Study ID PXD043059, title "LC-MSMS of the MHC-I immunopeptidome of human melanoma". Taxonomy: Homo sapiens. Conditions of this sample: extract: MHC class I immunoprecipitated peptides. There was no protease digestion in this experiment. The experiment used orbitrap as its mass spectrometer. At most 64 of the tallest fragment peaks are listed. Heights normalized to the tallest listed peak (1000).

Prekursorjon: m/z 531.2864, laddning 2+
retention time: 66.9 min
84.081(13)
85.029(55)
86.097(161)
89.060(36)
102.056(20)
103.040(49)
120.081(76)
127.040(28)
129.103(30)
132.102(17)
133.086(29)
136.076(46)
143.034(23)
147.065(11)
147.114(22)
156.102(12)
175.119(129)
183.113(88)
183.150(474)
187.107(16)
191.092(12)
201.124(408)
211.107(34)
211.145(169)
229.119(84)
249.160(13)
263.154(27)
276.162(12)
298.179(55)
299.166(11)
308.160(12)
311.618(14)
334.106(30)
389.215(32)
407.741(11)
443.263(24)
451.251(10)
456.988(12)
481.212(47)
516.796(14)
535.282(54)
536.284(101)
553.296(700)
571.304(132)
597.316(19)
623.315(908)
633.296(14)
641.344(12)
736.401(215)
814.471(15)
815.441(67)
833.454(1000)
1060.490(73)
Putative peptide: EVPISFVDR
P(correct): 99%
Modified residues: none
Mass error: +2.8 ppm
Matched intensity: 70%
Cleavages seen: 6 of 8
From protein: Dolichol-phosphate mannosyltransferase subunit 1 (DPM1, O60762)
Residues: 226-234
Protein's organism: Homo sapiens
Observed mass: 1060.558 Da
Explained peaks: 175.119 y1, 389.215 y3, 536.284 y4, 623.315 y5, 736.401 y6, 833.454 y7, 229.119 b2, 815.441 y7-H2O, 211.107 b2-H2O, 308.160 b3-H2O, 102.056 a1, 201.124 a2, 298.179 a3, 183.150 internal-PI-CO, 211.145 internal-PI, 86.097 L/I immonium, 120.081 F immonium